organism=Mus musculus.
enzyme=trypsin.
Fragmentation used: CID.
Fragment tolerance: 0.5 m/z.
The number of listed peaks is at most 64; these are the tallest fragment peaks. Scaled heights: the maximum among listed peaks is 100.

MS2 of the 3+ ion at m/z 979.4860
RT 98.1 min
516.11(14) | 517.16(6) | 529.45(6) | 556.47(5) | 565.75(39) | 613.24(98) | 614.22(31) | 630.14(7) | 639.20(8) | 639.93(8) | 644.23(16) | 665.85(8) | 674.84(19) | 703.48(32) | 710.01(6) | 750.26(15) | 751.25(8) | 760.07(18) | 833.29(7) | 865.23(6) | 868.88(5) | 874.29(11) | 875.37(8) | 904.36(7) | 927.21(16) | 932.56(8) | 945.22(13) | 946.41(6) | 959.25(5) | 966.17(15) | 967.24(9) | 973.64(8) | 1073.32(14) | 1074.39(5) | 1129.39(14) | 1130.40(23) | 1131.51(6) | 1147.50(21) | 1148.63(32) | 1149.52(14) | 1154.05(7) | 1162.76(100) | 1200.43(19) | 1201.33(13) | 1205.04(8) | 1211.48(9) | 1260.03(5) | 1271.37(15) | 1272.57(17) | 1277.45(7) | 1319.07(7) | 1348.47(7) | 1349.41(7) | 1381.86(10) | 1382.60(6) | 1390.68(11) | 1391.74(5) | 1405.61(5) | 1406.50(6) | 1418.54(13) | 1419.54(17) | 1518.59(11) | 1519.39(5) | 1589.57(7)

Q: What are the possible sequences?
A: (+229.16)-AVEDTEAQGFAGLFAAYTDHPPPFR 99%

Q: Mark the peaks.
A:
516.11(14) y4 | 517.16(6) y4 13C | 529.45(6) unassigned | 556.47(5) unassigned | 565.75(39) b9(2+) or y9(2+) | 613.24(98) y5 | 614.22(31) y5 13C | 630.14(7) unassigned | 639.20(8) b10(2+) | 639.93(8) unassigned | 644.23(16) b4 | 665.85(8) unassigned | 674.84(19) b11(2+) | 703.48(32) b12(2+) | 710.01(6) unassigned | 750.26(15) y6 | 751.25(8) y6 13C | 760.07(18) b13(2+) | 833.29(7) b14(2+) | 865.23(6) y7 | 868.88(5) b15(2+) | 874.29(11) b6 | 875.37(8) unassigned | 904.36(7) unassigned | 927.21(16) unassigned | 932.56(8) y17(2+) | 945.22(13) b7 | 946.41(6) b7 13C | 959.25(5) unassigned | 966.17(15) unassigned | 967.24(9) unassigned | 973.64(8) unassigned | 1073.32(14) b8 | 1074.39(5) b8 13C | 1129.39(14) y9 | 1130.40(23) b9 | 1131.51(6) b9 13C | 1147.50(21) y21(2+) | 1148.63(32) unassigned | 1149.52(14) unassigned | 1154.05(7) unassigned | 1162.76(100) b20(2+) | 1200.43(19) y10 | 1201.33(13) y10 13C | 1205.04(8) y22(2+) | 1211.48(9) b21(2+) | 1260.03(5) unassigned | 1271.37(15) y11 | 1272.57(17) unassigned | 1277.45(7) b10 | 1319.07(7) unassigned | 1348.47(7) b11 | 1349.41(7) b11 13C | 1381.86(10) b24(2+) | 1382.60(6) unassigned | 1390.68(11) unassigned | 1391.74(5) unassigned | 1405.61(5) b12 | 1406.50(6) unassigned | 1418.54(13) y12 | 1419.54(17) unassigned | 1518.59(11) b13 | 1519.39(5) unassigned | 1589.57(7) unassigned

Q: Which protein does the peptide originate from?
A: Vacuolar protein sorting-associated protein 18 homolog (Vps18, Q8R307), residues 235 to 259.

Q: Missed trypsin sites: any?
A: Missed cleavages: none.